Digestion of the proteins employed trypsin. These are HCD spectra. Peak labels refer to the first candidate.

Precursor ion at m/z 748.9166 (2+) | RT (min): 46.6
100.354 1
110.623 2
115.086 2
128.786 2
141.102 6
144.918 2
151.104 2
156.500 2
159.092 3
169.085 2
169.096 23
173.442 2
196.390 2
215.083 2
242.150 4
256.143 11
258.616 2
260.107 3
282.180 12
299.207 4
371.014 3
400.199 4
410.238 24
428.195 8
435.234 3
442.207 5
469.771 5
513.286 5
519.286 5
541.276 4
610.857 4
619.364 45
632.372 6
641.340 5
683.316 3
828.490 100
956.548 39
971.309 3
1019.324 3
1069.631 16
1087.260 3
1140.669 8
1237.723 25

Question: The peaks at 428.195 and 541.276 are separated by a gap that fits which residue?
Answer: Measured gap 113.081 versus residue mass 113.084: a match to leucine or isoleucine (L/I).

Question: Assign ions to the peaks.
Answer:
y5: 519.286
y6: 632.372
y8: 828.490
y9: 956.548
y10: 1069.631
y11: 1140.669
y12: 1237.723
y12^2: 619.364
b3: 260.107
b5: 428.195
b6: 541.276
y9-18^2: 469.771
y12-17^2: 610.857
a5: 400.199
a6: 513.286
internal-PA-28: 141.102
internal-PA: 169.096
internal-IQ: 242.150
internal-PAI: 282.180
internal-PAIQ: 410.238

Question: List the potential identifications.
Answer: CGVPAIQPVLSGLSR
Match probability: 99%